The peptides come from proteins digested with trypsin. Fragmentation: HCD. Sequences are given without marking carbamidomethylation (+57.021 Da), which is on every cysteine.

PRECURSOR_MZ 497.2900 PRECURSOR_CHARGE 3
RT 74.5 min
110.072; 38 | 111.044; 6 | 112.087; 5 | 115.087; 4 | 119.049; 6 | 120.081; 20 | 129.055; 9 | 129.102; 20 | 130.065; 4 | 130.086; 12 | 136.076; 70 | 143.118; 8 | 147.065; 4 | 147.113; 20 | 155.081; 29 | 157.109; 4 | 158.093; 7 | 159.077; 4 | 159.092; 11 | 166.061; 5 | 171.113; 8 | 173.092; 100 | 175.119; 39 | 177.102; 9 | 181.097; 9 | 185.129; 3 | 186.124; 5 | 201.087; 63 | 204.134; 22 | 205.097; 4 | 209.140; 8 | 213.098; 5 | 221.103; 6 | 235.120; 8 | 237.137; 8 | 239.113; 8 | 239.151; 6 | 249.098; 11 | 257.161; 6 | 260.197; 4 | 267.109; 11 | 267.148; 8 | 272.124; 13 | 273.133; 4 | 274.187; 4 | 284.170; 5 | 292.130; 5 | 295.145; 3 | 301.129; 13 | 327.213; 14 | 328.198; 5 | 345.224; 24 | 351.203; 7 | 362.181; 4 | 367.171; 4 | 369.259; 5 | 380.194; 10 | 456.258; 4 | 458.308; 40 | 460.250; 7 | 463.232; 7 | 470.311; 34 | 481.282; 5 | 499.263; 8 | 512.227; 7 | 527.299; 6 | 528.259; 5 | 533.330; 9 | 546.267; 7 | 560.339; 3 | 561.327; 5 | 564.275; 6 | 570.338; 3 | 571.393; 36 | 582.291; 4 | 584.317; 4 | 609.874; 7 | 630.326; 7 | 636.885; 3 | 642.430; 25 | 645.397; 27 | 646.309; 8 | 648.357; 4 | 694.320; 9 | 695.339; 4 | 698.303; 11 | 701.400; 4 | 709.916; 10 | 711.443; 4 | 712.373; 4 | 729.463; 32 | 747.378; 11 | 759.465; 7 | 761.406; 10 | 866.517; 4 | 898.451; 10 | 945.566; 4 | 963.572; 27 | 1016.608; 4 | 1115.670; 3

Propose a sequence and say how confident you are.
AEAVRPHSALLAVR
Reliability: confident, 99%

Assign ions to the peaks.
175.119,y1
274.187,y2
345.224,y3
458.308,y4
571.393,y5
642.430,y6
729.463,y7
866.517,y8
963.572,y9
560.339,y10^2
609.874,y11^2
645.397,y12^2
709.916,y13^2
201.087,b2
272.124,b3
527.299,b5
761.406,b7
157.109,y1-H2O
158.093,y1-NH3
257.161,y2-NH3
327.213,y3-H2O
328.198,y3-NH3
945.566,y9-H2O
636.885,y12-NH3^2
701.400,y13-NH3^2
173.092,a2
143.118,internal-AV-CO
159.077,internal-SA
171.113,internal-AV
185.129,internal-AL
235.120,internal-PH
456.258,internal-EAVR
110.072,imm(H)
112.087,imm(R-NH3)

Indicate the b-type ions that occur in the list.
b2, b3, b5 and b7.